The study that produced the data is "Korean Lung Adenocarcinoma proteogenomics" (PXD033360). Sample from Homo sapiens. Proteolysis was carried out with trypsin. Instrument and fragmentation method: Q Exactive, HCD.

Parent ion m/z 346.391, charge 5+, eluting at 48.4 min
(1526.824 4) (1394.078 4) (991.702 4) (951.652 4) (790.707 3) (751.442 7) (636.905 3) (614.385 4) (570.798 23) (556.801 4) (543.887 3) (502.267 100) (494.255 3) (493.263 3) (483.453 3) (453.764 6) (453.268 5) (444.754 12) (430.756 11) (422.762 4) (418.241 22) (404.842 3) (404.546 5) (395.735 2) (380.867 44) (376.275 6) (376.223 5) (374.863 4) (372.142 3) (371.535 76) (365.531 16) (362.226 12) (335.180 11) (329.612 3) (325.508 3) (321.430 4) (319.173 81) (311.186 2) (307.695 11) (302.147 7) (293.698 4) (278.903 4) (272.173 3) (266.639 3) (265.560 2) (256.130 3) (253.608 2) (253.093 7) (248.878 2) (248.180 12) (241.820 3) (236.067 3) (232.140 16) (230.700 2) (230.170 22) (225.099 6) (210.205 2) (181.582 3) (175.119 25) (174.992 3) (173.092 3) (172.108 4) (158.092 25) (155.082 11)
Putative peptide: [+229.1629]-RVEHHDHAVVSGR
Match confidence: 0.99
Also possible: none found
Modifications: a TMT 6/10/11-plex tag on the N-terminus; Chemical formula: C70[13C]4H119N26[15N]O21; Bonds covered: 10 of 12; Protein match: Apoptosis-inducing factor 1, mitochondrial (AIFM1, O95831); Taxon: Homo sapiens; Order taken from the database: R1-E3
Ion assignments:
(1526.824 4)(?) (1394.078 4)(?) (991.702 4)(?) (951.652 4)(?) (790.707 3)(?) (751.442 7)(b4+) (636.905 3)(?) (614.385 4)(b3+) (570.798 23)(b7++) (556.801 4)(?) (543.887 3)(?) (502.267 100)(b6++) (494.255 3)(?) (493.263 3)(b6-H2O++) (483.453 3)(?) (453.764 6)(?) (453.268 5)(?) (444.754 12)(b5++) (430.756 11)(?) (422.762 4)(?) (418.241 22)(y4+) (404.842 3)(?) (404.546 5)(b8+++) (395.735 2)(?) (380.867 44)(b7+++) (376.275 6)(?) (376.223 5)(b4++) (374.863 4)(?) (372.142 3)(?) (371.535 76)(?) (365.531 16)(?) (362.226 12)(?) (335.180 11)(b6+++) (329.612 3)(?) (325.508 3)(?) (321.430 4)(?) (319.173 81)(y3+) (311.186 2)(?) (307.695 11)(b3++) (302.147 7)(y3-NH3+) (293.698 4)(?) (278.903 4)(?) (272.173 3)(?) (266.639 3)(?) (265.560 2)(?) (256.130 3)(?) (253.608 2)(?) (253.093 7)(int(HD)) (248.878 2)(?) (248.180 12)(?) (241.820 3)(?) (236.067 3)(?) (232.140 16)(y2+) (230.700 2)(?) (230.170 22)(cleaved tag) (225.099 6)(int(HD-CO)) (210.205 2)(?) (181.582 3)(?) (175.119 25)(y1+) (174.992 3)(?) (173.092 3)(?) (172.108 4)(?) (158.092 25)(y1-NH3+) (155.082 11)(?)